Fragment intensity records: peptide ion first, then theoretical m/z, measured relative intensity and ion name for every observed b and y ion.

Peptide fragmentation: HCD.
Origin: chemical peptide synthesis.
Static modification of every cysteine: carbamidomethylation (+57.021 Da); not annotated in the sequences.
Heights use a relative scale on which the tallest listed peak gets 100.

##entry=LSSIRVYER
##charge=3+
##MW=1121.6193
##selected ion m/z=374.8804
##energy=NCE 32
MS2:
175.12: 20 = y1
201.12: 4 = b2
304.16: 2 = y2
361.70: 2 = y5 2+
418.24: 3 = y6 2+
461.76: 28 = y7 2+
467.22: 7 = y3
505.27: 100 = y8 2+
566.29: 12 = y4

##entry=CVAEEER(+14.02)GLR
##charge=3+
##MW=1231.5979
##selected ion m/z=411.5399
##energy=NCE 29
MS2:
175.12: 6 = y1
258.17: 4 = y4 2+
260.11: 3 = b2
322.70: 10 = y5 2+
345.22: 2 = y3
387.22: 7 = y6 2+
451.74: 11 = y7 2+
487.26: 100 = y8 2+
536.79: 19 = y9 2+

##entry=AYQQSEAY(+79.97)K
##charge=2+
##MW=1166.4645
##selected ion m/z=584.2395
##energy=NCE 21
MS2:
147.11: 4 = y1
235.11: 34 = b2
363.17: 31 = b3
390.14: 7 = y2
461.18: 13 = y3
467.19: 100 = y7 2+
491.22: 15 = b4
548.72: 22 = y8 2+
578.26: 8 = b5
590.22: 11 = y4
677.25: 48 = y5
707.30: 3 = b6
778.34: 3 = b7
805.31: 27 = y6
933.37: 23 = y7
1021.37: 3 = b8

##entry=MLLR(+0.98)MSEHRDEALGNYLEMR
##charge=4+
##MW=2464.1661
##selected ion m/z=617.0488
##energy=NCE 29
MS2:
175.12: 4 = y1
274.65: 4 = y4 2+
306.16: 28 = y2
356.18: 5 = y5 2+
435.20: 70 = y3
548.29: 55 = y4
578.29: 3 = b9 2+
635.81: 13 = b10 2+
700.33: 46 = b11 2+
711.35: 22 = y5
735.85: 100 = b12 2+
792.39: 35 = b13 2+
820.90: 20 = b14 2+
825.39: 4 = y6
877.92: 55 = b15 2+
882.41: 16 = y7
959.45: 12 = b16 2+

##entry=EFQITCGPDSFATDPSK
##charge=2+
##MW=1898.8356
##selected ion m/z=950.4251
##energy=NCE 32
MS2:
147.11: 11 = y1
234.14: 13 = y2
277.12: 12 = b2
331.20: 100 = y3
405.18: 87 = b3
446.22: 24 = y4
518.26: 12 = b4
547.27: 25 = y5
618.31: 37 = y6
619.31: 15 = b5
641.27: 5 = y12 2+
765.38: 11 = y7
852.41: 27 = y8
967.44: 4 = y9
1064.49: 35 = y10
1121.51: 71 = y11
1281.54: 40 = y12
1282.54: 28 = b11
1382.59: 73 = y13
1495.67: 20 = y14

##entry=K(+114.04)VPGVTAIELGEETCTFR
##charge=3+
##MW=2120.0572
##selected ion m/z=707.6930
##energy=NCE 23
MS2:
175.12: 5 = y1
322.19: 8 = y2
342.21: 31 = b2
342.66: 2 = y5 2+
348.71: 2 = b6 2+
384.22: 12 = b7 2+
423.24: 9 = y3
440.77: 26 = b8 2+
471.70: 1 = y7 2+
496.29: 4 = b4
500.21: 3 = y8 2+
505.29: 59 = b9 2+
556.76: 21 = y9 2+
561.83: 15 = b10 2+
583.27: 21 = y4
590.34: 11 = b11 2+
595.36: 6 = b5
621.28: 5 = y10 2+
654.86: 6 = b12 2+
677.82: 4 = y11 2+
684.31: 29 = y5
696.40: 6 = b6
719.38: 7 = b13 2+
763.86: 2 = y13 2+
767.44: 37 = b7
769.91: 4 = b14 2+
813.36: 27 = y6
849.92: 1 = b15 2+
880.53: 16 = b8
890.43: 26 = y16 2+
900.45: 1 = b16 2+
942.40: 29 = y7
999.42: 100 = y8
1009.57: 40 = b9
1112.50: 24 = y9
1122.65: 4 = b10
1179.67: 2 = b11
1241.55: 13 = y10
1308.72: 1 = b12
1354.63: 2 = y11

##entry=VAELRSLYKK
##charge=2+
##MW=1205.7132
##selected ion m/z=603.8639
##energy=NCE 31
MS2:
147.11: 77 = y1
171.11: 23 = b2
275.21: 31 = y2
300.16: 8 = b3
385.23: 2 = b7 2+
438.27: 11 = y3
454.29: 25 = y7 2+
518.81: 11 = y8 2+
530.81: 7 = b9 2+
554.33: 25 = y9 2+
569.34: 8 = b5
638.39: 5 = y5
656.37: 6 = b6
769.46: 33 = b7
794.49: 5 = y6
907.57: 9 = y7
932.52: 87 = b8
1036.61: 16 = y8
1060.61: 100 = b9
1107.65: 8 = y9

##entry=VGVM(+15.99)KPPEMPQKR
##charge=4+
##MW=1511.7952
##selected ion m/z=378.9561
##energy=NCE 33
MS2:
157.10: 21 = b2
175.12: 19 = y1
256.17: 2 = b3
264.67: 30 = y4 2+
303.21: 8 = y2
328.18: 2 = y8 3+
330.19: 10 = y5 2+
394.71: 1 = y6 2+
403.20: 2 = b4
419.89: 3 = y10 3+
431.27: 14 = y3
443.23: 34 = y7 2+
491.76: 100 = y8 2+
528.33: 97 = y4
531.30: 1 = b5
555.81: 7 = y9 2+
629.33: 3 = y10 2+
659.37: 22 = y5
788.41: 10 = y6
885.46: 23 = y7
982.51: 29 = y8

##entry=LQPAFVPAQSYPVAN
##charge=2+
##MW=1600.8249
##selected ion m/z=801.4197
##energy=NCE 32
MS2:
133.06: 24 = y1
204.10: 35 = y2
242.15: 37 = b2
303.17: 2 = y3
339.20: 2 = b3
400.22: 100 = y4
410.24: 7 = b4
557.31: 15 = b5
563.28: 12 = y5
650.31: 2 = y6
656.38: 30 = b6
778.37: 2 = y7
824.47: 2 = b8
946.46: 23 = y9
952.53: 2 = b9
1039.56: 4 = b10
1045.53: 1 = y10
1202.62: 4 = b11

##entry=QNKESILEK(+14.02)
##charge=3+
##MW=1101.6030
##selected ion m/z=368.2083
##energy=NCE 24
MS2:
161.13: 21 = y1
202.13: 9 = y3 2+
250.63: 1 = b4 2+
258.67: 2 = y4 2+
290.17: 29 = y2
294.14: 1 = b5 2+
403.26: 100 = y3
430.76: 5 = y7 2+
471.75: 2 = b8 2+
487.78: 7 = y8 2+
516.34: 12 = y4
587.28: 4 = b5
603.37: 14 = y5
732.41: 7 = y6